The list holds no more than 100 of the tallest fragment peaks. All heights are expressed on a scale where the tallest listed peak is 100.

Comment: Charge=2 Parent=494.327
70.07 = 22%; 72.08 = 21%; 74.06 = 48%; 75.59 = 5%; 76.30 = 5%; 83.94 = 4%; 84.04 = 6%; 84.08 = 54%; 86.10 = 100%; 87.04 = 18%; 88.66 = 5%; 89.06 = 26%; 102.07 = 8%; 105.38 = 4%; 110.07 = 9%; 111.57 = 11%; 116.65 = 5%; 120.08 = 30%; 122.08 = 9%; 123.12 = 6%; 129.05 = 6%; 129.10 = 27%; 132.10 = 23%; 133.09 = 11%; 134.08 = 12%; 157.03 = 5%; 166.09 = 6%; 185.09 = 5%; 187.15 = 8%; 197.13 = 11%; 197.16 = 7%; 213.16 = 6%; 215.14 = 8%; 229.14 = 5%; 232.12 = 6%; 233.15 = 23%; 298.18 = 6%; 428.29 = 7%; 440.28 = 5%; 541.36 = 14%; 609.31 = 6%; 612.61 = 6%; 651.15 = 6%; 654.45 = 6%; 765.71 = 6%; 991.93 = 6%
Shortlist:
1. KSVLLLTTL [high, 99%]
Mods: none | Formula: C46H86N10O13 | Calculated monoisotopic mass: 986.6376 Da | Share of listed intensity explained: 49% | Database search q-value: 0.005 | Protein match: Endothelial cell-specific molecule 1 (ESM1, Q9NQ30) | Residues: 2-10 | Protein's organism: Homo sapiens | Neutral mass: 986.639 Da | Order taken from the database: K1-L4
Peak annotations: 86.10 is imm L/I; 84.08 is imm K-NH3; 74.06 is imm T; 233.15 is y2; 132.10 is y1; 72.08 is imm V; 541.36 is b5; 215.14 is y2-H2O; 428.29 is b4; 654.45 is b6; 298.18 is b3-NH3

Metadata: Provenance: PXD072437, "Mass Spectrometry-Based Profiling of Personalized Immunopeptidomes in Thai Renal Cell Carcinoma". Organism: Homo sapiens. Immunopeptidomes of renal cell carcinoma tumours from 13 patients were profiled to find tumour-specific HLA class I ligands and neoantigens. Patient exome sequencing gave personalised protein databases. Peptides were identified by database search and de novo sequencing, and each tumour's peptides were fractionated and run as a fraction series. Recorded for this sample: material: kidney tumour tissue; clinical group: renal cell carcinoma; extract: HLA class I immunopeptides (W6/32 immunoprecipitation); fraction: 8. Note that the peptides were measured with no protease digestion. Spectra were acquired on Q Exactive HF.